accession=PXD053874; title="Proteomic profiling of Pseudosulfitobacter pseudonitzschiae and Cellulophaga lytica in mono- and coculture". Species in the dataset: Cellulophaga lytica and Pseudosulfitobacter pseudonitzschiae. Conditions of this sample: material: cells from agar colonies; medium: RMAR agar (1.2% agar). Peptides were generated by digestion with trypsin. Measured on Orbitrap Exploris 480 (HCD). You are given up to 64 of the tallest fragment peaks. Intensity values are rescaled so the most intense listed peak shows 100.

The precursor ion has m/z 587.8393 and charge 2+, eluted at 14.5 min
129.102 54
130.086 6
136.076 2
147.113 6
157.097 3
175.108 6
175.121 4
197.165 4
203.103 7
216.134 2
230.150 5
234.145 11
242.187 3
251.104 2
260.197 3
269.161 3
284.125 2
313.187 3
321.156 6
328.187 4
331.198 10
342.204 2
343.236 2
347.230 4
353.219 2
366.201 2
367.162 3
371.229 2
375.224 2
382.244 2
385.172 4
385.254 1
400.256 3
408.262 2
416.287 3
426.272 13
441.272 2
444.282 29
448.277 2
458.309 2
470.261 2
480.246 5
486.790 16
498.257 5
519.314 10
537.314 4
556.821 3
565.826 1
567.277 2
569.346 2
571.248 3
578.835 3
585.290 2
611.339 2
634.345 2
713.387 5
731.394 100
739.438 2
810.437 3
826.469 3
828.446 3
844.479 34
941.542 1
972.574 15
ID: TTKLPDATISK
Posterior probability: 99%
Molecular formula: C51H91N13O18
Matched intensity: 83%
Cleavages seen: 10 of 10
Protein: Thioredoxin family protein (Celly_0898, F0RDI2)
Taxon: Cellulophaga lytica
Measured neutral mass: 1173.664 Da
Explained peaks:
y1	147.113
y2	234.145
y3	347.230
y4	448.277
y5	519.314
y6	634.345
y7	731.394
y7++	366.201
y8	844.479
y9	972.574
y9++	486.790
y10++	537.314
b2	203.103
b3	331.198
b4	444.282
b8	828.446
y1-H2O	129.102
y1-NH3	130.086
y2-H2O	216.134
y7-H2O	713.387
y8-H2O	826.469
b3-H2O	313.187
b4-H2O	426.272
b8-H2O	810.437
a2	175.108
a4	416.287
prec-H2O++	578.835
int. TK	230.150
int. KL	242.187
int. PDA	284.125
int. TKL	343.236
int. PDAT	385.172
int. PDATI	498.257
int. PDATIS	585.290